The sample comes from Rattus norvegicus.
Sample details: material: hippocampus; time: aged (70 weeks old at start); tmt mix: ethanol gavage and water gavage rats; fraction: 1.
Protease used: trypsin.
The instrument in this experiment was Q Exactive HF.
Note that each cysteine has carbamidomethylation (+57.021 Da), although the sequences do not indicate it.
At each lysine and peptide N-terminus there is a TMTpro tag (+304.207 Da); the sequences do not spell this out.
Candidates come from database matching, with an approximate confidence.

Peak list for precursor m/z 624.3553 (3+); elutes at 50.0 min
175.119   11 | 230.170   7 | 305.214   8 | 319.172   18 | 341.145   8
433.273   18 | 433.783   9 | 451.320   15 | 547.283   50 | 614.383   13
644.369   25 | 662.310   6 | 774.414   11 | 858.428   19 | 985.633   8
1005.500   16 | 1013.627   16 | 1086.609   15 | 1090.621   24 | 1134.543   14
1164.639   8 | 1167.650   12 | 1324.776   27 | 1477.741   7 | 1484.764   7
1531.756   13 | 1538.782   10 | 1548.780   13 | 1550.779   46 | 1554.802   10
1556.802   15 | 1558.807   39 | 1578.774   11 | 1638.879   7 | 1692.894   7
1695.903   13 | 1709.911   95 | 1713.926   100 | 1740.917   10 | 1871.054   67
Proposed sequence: KEFPVDVEGSR, probability 0.99
Mods: only the fixed ones; Chemical formula: C71[13C]14H137N17[15N]4O25; Calculated mass: 1870.0446 Da; Share of listed intensity explained: 33%; Backbone bonds with an ion: 7 of 10; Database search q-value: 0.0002; Source protein: Kalirin (Kalrn, P97924); Position in protein: 196-206; Species: Rattus norvegicus; Neutral mass: 1870.044 Da; Order not fixed by the main ion series: P4-V5, V7-E8, G9-S10
Assigned peaks:
- 1871.054: prec
- 547.283: y(5)
- 1324.776: b(6)
- 858.428: y(8)
- 319.172: y(3)
- 1013.627: b(3)
- 1005.500: y(9)
- 1134.543: y(10)
- 175.119: y(1)
- 433.783: b(2)^2
- 985.633: a(3)
- 305.214: tag ion
- 662.310: y(6)